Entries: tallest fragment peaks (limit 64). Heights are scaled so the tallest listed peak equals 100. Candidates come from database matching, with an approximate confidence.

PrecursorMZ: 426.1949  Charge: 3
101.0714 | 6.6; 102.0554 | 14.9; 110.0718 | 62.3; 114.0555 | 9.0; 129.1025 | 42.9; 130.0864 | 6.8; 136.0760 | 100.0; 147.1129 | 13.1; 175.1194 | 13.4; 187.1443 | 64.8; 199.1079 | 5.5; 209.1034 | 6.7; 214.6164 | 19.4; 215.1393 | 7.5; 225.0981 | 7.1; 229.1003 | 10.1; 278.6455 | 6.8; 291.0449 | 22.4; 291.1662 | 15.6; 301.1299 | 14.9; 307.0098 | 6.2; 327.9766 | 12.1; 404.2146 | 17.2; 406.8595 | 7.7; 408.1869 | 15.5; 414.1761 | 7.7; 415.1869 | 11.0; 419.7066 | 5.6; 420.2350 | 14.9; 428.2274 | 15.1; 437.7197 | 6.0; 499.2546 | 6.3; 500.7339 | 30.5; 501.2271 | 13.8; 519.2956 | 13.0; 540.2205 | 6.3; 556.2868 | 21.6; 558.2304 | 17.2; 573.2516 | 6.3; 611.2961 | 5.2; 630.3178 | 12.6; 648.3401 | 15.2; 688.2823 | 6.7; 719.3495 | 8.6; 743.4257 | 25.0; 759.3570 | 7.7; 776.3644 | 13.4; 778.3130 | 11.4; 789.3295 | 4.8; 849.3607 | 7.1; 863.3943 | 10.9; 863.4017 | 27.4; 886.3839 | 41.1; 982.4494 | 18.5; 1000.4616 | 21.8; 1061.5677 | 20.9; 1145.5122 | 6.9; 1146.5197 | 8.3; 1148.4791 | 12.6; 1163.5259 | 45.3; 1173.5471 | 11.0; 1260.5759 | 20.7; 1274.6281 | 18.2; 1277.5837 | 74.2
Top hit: (+42.01)-AYHSGYGAHGSK [almost certain]
Mods: acetylation on the N-terminus | Elemental formula: C56H77N17O18 | Calculated monoisotopic mass: 1275.5632 Da | Precursor error: -0.3 ppm | Share of listed intensity explained: 50% | Bond coverage: 10 of 11 | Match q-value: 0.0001 | Source protein: Protein YIF1A (YIF1A, O95070) | Position in protein: 2-13 | Species: Homo sapiens | Observed mass: 1275.563 Da | Residues whose order the peaks leave open: G10-S11
Fragment matches:
147.1129 → y1
291.1662 → y3
428.2274 → y4
214.6164 → y4++
556.2868 → y6
278.6455 → y6++
719.3495 → y7
776.3644 → y8
863.4017 → y9
1000.4616 → y10
500.7339 → y10++
1163.5259 → y11
114.0555 → b1
414.1761 → b3
558.2304 → b5
778.3130 → b7
849.3607 → b8
129.1025 → y1-H2O
130.0864 → y1-NH3
982.4494 → y10-H2O
1145.5122 → y11-H2O
540.2205 → b5-H2O
209.1034 → int. AH
225.0981 → int. HS
301.1299 → int. YH
110.0718 → imm(H)
136.0760 → imm(Y)
1146.5197 → y11-H2O M+1

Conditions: Species: Homo sapiens. Experimental condition: strain: HCT116; material: cells; treatment: DSP crosslinking; extract: immunoprecipitation, on-bead tryptic digest. The sample was digested using trypsin. The mass spectrometer used for acquisition was Q Exactive Plus. Processing: isotope clusters collapsed and converted to charge 1; other peaks left as measured.